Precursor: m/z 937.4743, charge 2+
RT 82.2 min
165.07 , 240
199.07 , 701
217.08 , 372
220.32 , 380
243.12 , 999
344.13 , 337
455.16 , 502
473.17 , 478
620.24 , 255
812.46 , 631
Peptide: C[Pyro-carbamidomethyl]LSEFLDTLPVGNQGLK, probability 40%
Interpreted peaks: 199.07 is internal-SE-H2O, 217.08 is internal-SE, 344.13 is b3, 455.16 is b4-H2O, 473.17 is b4, 620.24 is b5, 812.46 is y8

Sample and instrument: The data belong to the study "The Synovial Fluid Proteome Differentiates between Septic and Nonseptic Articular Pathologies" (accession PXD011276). organism=Equus caballus. Synovial fluid treated with hyaluronidase, low-abundance proteins enriched with ProteoMiner beads, on-bead trypsin digestion with RapiGest; nano-LC C18 2 h gradient, Q Exactive HF positive DDA top12 HCD; Progenesis QI label-free quantification. Conditions of this sample: material: synovial fluid; health: healthy; collection: post mortem, abattoir; extract: ProteoMiner low-abundance protein enrichment, on-bead tryptic digest. Protein cleavage by trypsin.